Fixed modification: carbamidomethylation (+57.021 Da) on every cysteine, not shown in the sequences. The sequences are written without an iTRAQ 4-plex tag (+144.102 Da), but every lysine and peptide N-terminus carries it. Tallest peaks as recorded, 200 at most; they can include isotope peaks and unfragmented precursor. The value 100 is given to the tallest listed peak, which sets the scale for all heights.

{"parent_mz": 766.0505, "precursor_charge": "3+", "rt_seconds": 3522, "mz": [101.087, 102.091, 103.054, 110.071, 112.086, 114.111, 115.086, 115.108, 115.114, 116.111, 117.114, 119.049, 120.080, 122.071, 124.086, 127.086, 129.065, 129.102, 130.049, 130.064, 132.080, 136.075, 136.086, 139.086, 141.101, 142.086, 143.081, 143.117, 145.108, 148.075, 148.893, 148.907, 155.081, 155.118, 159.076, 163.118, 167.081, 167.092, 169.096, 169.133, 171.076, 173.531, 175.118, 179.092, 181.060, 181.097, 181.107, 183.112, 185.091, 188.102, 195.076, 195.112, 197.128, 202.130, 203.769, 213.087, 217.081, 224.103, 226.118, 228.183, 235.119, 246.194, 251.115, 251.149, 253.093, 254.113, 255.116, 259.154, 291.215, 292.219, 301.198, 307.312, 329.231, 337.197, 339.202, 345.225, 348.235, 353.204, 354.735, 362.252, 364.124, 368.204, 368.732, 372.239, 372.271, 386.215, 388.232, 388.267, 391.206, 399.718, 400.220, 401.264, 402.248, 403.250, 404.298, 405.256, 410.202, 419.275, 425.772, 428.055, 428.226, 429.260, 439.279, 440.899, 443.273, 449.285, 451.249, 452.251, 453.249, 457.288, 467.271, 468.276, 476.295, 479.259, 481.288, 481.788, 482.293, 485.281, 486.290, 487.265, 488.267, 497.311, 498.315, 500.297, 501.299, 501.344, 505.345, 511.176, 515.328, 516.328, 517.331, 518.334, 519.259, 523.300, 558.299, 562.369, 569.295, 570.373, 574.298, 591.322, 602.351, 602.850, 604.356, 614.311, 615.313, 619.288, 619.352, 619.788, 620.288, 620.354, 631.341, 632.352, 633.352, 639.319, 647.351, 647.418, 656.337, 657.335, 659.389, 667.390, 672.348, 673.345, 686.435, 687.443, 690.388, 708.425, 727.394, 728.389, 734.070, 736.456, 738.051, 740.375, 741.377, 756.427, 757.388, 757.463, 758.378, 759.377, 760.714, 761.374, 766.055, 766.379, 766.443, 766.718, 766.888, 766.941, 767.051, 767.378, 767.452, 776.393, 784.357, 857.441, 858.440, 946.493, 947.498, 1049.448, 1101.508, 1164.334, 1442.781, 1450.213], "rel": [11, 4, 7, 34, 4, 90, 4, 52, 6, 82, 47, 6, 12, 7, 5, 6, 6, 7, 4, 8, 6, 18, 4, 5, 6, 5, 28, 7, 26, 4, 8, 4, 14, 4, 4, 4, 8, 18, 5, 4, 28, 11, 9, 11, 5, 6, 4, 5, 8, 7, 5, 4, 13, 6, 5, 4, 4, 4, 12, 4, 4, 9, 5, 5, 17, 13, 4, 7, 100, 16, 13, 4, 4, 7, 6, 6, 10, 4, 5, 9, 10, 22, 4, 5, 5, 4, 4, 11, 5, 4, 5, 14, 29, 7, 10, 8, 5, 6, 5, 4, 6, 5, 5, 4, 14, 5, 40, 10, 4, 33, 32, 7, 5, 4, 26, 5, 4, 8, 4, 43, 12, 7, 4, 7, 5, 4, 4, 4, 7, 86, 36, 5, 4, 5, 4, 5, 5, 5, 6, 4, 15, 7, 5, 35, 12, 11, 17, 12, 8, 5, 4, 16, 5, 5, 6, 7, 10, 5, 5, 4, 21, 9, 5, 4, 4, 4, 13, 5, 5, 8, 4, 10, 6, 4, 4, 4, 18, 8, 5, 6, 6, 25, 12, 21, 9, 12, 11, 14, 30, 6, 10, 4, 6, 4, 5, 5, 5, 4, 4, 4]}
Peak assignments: 291.215 is y1 +K | 451.249 is y2 +C | 614.311 is y3 +Y | 727.394 is y4 +I | 619.288 is y8++ | 259.154 is b1 +N | 372.239 is b2 +L | 487.265 is b3 +D | 574.298 is b4 +S | 776.393 is b6 +TT | 946.493 is b8 +VA | 656.337 is b11++ +IHD | 758.378 is b6-H2O | 857.441 is b7-H2O | 858.440 is b7-NH3 | 766.055 is p+++ | 110.071 is immonium H | 136.075 is immonium Y | 114.111 is tag reporter | 115.108 is tag reporter | 115.114 is tag reporter | 116.111 is tag reporter | 117.114 is tag reporter | 292.219 is y1 isotope | 452.251 is y2 isotope | 488.267 is b3 isotope | 615.313 is y3 isotope | 619.788 is y8++ isotope | 620.288 is y8++ 2nd isotope | 759.377 is b6-H2O isotope
Shortlist:
1. NLDSTTVAIHDEEIYCK 0.99
Calculated monoisotopic mass: 2295.1296 Da
Error: +0.0 ppm
Matched intensity: 33%
Bonds covered: 12 of 16
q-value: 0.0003
Source protein: Cysteine and glycine-rich protein 2 (CSRP2, Q16527)
Location: 43-59
Stretches of unproven order: V7-A8, H10-D11

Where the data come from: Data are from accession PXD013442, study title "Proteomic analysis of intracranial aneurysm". Source species: Homo sapiens. Conditions of this sample: material: brain vessel tissue; groups in itraq mix: control and three intracranial aneurysm subgroups (pooled). Protease used: trypsin. Run on LTQ Orbitrap, fragmented with HCD.